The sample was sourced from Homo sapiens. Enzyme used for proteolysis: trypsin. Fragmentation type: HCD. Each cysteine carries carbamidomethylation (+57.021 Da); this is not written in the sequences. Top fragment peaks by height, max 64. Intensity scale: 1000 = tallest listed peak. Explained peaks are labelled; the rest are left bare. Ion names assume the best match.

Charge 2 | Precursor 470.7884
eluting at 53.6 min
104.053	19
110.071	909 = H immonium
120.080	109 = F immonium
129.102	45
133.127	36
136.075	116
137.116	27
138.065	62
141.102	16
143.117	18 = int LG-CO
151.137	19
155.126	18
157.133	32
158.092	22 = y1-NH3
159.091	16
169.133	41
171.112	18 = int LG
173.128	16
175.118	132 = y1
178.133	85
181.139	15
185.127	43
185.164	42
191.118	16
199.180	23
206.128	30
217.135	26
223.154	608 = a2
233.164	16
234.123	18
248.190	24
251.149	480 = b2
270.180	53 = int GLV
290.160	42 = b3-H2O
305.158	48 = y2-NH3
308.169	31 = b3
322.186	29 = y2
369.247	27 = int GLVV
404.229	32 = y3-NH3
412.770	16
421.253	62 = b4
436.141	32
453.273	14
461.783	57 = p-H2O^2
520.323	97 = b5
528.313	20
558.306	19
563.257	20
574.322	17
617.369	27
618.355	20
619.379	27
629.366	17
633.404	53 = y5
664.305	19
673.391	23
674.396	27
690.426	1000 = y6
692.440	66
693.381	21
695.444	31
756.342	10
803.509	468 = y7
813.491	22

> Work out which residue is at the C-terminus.
Arginine (R).

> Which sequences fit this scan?
HLGLVVFR
Match confidence: 99%

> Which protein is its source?
Histidine decarboxylase (HDC, P19113), residues 405 to 412.